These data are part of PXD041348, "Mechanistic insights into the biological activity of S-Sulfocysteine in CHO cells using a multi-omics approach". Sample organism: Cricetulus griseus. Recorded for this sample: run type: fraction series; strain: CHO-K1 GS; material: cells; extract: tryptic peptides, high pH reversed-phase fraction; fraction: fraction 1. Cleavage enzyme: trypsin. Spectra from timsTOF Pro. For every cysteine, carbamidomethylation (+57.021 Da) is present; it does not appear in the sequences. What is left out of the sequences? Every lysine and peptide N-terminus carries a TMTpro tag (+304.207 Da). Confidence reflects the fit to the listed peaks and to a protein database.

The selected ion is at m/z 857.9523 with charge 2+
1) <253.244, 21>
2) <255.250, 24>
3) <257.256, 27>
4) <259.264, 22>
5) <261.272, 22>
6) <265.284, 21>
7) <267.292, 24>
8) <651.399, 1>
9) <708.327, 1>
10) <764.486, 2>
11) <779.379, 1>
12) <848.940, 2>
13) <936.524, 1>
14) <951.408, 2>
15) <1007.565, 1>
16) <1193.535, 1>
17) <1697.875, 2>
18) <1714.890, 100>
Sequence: CNEAGDIEAK
Estimated confidence: highly likely, 90%
Formula: C59[13C]14H121N15[15N]4O25S
Calculated monoisotopic mass: 1713.8853 Da
Matched intensity: 41%
Species: Cricetulus griseus
Stretches of unproven order: C1-E3, G5-D6, A9-K10
Ions assigned:
1714.890  parent
951.408  b6
764.486  y4
848.940  parent-H2O++
779.379  b4
936.524  y6
651.399  y3
708.327  b3
1007.565  y7
1193.535  b8